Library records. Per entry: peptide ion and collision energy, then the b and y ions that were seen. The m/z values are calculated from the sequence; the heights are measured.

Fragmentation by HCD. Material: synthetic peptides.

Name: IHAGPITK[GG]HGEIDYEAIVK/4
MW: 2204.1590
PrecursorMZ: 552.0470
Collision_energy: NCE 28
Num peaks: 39
147.1128 32 y1
215.6548 4 y4++
238.6344 10 b5++
246.1812 48 y2
251.1503 84 b2
322.1874 26 b3
359.2653 22 y3
361.7078 27 y6++
379.2088 31 b4
419.2213 6 y7++
430.3024 94 y4
456.9176 5 b12+++
476.2616 31 b5
495.2599 45 b13+++
535.2987 10 b9++
540.2846 46 y9++
549.6144 13 b14+++
559.3450 87 y5
589.3456 24 b6
592.6285 5 b15+++
609.6597 26 y15+++
628.3307 62 b11++
628.6669 13 y16+++
637.3248 29 y11++
652.3459 39 y17+++
654.0023 6 b17+++
684.8727 31 b12++
690.3933 6 b7
698.0322 40 y18+++
722.4083 100 y6
742.3862 88 b13++
758.3937 27 y12++
808.9175 57 y13++
823.9179 27 b14++
837.4352 66 y7
865.4596 20 y14++
888.4392 14 b15++
923.9578 29 b16++
950.5193 9 y8

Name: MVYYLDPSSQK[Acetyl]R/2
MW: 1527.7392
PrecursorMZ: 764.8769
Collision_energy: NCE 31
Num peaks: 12
175.1190 3 y1
231.1162 23 b2
372.7036 4 y6++
394.1795 19 b3
557.2429 3 b4
560.3151 2 y4
647.3471 2 y5
744.3999 100 y6
859.4268 28 y7
972.5109 21 y8
1135.5742 15 y9
1298.6376 12 y10

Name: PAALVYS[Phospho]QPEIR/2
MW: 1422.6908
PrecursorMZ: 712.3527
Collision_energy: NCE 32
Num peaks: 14
169.0972 50 b2
175.1190 18 y1
240.1343 100 b3
288.2030 15 y2
353.2183 56 b4
452.2867 16 b5
514.2984 26 y4
615.3501 3 b6
642.3569 13 y5
809.3553 7 y6
972.4186 5 y7
1071.4871 10 y8
1184.5712 4 y9
1255.6083 5 y10

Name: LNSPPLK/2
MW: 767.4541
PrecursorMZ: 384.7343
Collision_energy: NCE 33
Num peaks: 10
147.1128 17 y1
227.6548 2 y4++
228.1343 18 b2
260.1969 8 y2
315.1663 2 b3
357.2496 41 y3
454.3024 100 y4
509.2718 1 b5
541.3344 36 y5
655.3774 32 y6

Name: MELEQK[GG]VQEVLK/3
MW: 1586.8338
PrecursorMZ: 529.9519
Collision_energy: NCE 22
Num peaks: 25
147.1128 8 y1
260.1969 5 y2
261.0904 39 b2
308.6869 2 y5++
358.2211 2 y6++
359.2653 3 y3
374.1744 6 b3
437.2104 9 b6++
479.2900 9 y7++
486.7446 7 b7++
488.3079 9 y4
503.2170 6 b4
543.3193 8 y8++
550.7739 3 b8++
607.8406 13 y9++
615.2952 3 b9++
616.3665 32 y5
631.2756 6 b5
664.3826 100 y10++
715.4349 19 y6
721.3714 2 b11++
728.9039 51 y11++
873.4135 3 b6
957.5728 2 y7
972.4819 2 b7

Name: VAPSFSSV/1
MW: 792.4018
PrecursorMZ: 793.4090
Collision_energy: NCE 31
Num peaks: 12
171.1128 4 b2
205.1183 11 y2
268.1656 2 b3
292.1503 8 y3
355.1976 3 b4
439.2187 8 y4
502.2660 3 b5
526.2507 4 y5
589.2980 3 b6
623.3035 100 y6
676.3301 3 b7
694.3406 9 y7

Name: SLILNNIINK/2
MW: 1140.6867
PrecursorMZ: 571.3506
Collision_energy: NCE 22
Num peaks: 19
147.1128 11 y1
201.1234 92 b2
261.1557 35 y2
314.2074 78 b3
374.2398 22 y3
414.7505 4 y7++
427.2915 18 b4
471.2926 90 y8++
487.3239 7 y4
527.8346 4 y9++
541.3344 4 b5
601.3668 14 y5
655.3774 4 b6
715.4097 66 y6
768.4614 9 b7
828.4938 100 y7
881.5455 5 b8
941.5778 60 y8
995.5884 3 b9

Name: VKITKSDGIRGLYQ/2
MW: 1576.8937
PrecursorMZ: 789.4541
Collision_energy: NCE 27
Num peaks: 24
147.0764 32 y1
228.1707 58 b2
310.1397 16 y2
341.2547 42 b3
442.3024 14 b4
568.8066 10 y10++
570.3973 20 b5
619.3304 27 y11++
634.8879 18 b12++
636.3464 13 y5
657.4294 7 b6
675.8724 67 y12++
716.4196 65 b13++
739.9199 45 y13++
772.4564 22 b7
806.4519 41 y7
921.4789 22 y8
942.5618 7 b9
1008.5109 100 y9
1098.6630 7 b10
1136.6058 43 y10
1237.6536 95 y11
1268.7686 13 b12
1350.7375 46 y12